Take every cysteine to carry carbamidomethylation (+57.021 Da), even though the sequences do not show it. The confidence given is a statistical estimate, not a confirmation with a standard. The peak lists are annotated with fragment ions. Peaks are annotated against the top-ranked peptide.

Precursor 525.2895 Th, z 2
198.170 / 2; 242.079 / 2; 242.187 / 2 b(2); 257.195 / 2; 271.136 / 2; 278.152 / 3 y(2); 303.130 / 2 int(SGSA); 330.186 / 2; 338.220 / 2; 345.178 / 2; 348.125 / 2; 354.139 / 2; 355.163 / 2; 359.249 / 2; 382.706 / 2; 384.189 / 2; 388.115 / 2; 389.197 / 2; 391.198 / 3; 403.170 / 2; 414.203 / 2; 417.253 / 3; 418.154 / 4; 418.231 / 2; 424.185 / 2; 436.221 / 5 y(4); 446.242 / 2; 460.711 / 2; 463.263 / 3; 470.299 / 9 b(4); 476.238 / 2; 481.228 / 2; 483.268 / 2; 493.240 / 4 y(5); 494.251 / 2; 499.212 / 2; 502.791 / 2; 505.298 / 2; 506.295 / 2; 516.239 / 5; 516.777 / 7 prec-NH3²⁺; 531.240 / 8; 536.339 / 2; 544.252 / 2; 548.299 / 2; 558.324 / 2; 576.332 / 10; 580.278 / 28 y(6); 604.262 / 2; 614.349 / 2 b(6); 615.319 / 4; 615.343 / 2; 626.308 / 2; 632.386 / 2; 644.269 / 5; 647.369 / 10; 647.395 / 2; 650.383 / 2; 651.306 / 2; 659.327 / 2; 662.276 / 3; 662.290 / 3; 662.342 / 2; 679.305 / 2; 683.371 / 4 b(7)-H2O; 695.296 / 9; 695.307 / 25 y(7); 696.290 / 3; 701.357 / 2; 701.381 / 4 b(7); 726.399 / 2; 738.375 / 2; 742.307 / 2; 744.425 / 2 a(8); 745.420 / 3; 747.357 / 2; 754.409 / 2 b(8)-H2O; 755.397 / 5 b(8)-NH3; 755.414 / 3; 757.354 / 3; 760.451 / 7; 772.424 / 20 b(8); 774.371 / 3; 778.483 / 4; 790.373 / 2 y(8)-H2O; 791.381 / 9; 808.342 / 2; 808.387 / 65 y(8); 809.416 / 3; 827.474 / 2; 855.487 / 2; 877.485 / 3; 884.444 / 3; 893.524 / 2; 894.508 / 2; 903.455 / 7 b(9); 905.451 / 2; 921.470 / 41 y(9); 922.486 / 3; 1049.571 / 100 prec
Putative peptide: KLLDSGSAMK
Chance of being right: 0.99
PTMs: none
Chemical formula: C44H80N12O15S
Calculated monoisotopic mass: 1048.5587 Da
Precursor mass error: +5.5 ppm
Species: Chryseobacterium nematophagum
Observed mass: 1048.564 Da
Residues whose order the peaks leave open: none

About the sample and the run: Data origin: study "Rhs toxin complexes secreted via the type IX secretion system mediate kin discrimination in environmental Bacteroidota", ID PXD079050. Organism of origin: Chryseobacterium nematophagum. The sample: material: culture supernatant (secreted proteins); genotype: wild type; time: overnight culture; extract: TCA precipitation. The proteins had been digested by trypsin. Analysis was carried out on timsTOF HT.